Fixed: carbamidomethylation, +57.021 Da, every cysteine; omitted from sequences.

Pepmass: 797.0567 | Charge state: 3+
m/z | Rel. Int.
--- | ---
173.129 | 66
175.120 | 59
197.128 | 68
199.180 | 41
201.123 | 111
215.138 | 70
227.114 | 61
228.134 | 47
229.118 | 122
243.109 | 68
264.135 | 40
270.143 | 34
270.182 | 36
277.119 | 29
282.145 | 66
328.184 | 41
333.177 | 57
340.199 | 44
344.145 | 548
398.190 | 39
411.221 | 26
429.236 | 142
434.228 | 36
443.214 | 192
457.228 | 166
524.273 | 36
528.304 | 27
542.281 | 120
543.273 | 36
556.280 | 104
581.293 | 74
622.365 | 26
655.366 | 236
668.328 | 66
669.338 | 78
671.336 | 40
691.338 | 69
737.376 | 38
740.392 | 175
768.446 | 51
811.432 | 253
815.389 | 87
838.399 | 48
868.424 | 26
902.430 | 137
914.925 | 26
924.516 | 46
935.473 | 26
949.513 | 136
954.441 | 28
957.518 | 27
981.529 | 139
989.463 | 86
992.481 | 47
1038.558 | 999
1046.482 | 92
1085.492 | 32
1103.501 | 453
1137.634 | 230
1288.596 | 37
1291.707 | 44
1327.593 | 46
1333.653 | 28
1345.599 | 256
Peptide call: [Acetyl]-AYPTTLELIGGQGGSSFSFTGEK
Confidence in the match: 99%
Modified residues: acetylation on the N-terminus
Calculated mass: 2388.1485 Da
Precursor mass error: -0.1 ppm
Bonds covered: 12 of 22
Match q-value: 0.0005
Residues the ladder does not order: A1-Y2, P3-I9, G11-Q12, G21-K23
Assignments:
1103.501  y11
1345.599  y14
655.366  int(PTTLEL)
902.430  y8
542.281  int(PTTLE)
1046.482  y10
815.389  y7
989.463  y9
581.293  y5
243.109  int(GGQ)
282.145  y5-H2O++
668.328  y6
333.177  y3
228.134  int(IGG)
1327.593  y14-H2O
671.336  b6-H2O
1288.596  y13
434.228  y4
1085.492  y11-H2O
277.119  b2

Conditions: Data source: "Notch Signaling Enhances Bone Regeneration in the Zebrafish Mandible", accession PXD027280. The material is from Danio rerio. Conditions of this sample: material: regenerating mandible tissue. Proteolysis was carried out with trypsin. The spectra were recorded on Q Exactive HF. Where isotope peaks gave a fragment's charge, it was converted to its singly charged m/z.